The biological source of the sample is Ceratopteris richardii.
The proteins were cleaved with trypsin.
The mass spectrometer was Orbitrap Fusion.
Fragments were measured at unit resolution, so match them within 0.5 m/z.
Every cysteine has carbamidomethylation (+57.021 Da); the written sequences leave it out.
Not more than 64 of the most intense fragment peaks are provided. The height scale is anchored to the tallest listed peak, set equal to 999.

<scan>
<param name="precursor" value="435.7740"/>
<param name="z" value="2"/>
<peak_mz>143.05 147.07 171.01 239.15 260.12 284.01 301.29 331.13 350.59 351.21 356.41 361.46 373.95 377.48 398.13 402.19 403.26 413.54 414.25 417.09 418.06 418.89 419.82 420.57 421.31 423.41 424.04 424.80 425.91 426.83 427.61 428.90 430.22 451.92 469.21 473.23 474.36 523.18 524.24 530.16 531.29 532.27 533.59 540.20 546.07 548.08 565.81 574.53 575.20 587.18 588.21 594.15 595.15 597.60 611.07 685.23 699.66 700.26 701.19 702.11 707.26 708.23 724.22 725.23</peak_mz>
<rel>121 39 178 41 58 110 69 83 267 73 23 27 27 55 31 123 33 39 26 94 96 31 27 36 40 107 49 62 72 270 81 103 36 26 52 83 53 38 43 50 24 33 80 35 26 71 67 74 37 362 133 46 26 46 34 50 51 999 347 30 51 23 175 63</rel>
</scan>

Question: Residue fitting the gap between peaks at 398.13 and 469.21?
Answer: That is a gap of 71.08, so it matches alanine (A) (residue mass 71.04).

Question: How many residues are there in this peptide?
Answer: The peptide has 9 residues.

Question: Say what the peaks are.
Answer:
143.05 → a2
147.07 → y1
171.01 → b2
260.12 → y2
284.01 → b3
331.13 → y3
350.59 → y7(2+)
398.13 → b4
402.19 → y4
403.26 → y4 isotope
426.83 → p-18(2+)
469.21 → b5
473.23 → y5
523.18 → b6-17
540.20 → b6
587.18 → y6
588.21 → y6 isotope
700.26 → y7
701.19 → y7 isotope
707.26 → b8-17
708.23 → b8-17 isotope
724.22 → b8
725.23 → b8 isotope

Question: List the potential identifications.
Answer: {"GILNAAAIK": "99%"}

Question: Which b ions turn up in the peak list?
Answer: b2, b3, b4, b5, b6 and b8.

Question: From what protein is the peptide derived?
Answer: Uncharacterized protein (KP509_01G061000, A0A8T2VDJ4), residues 331 to 339.

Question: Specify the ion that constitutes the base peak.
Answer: For m/z 700.26, the assignment is y7: the last 7 residues (LNAAAIK), charge 1+.

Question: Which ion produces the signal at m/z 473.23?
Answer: What appears at m/z 473.23 is y5, namely the last 5 residues (AAAIK), charge 1+.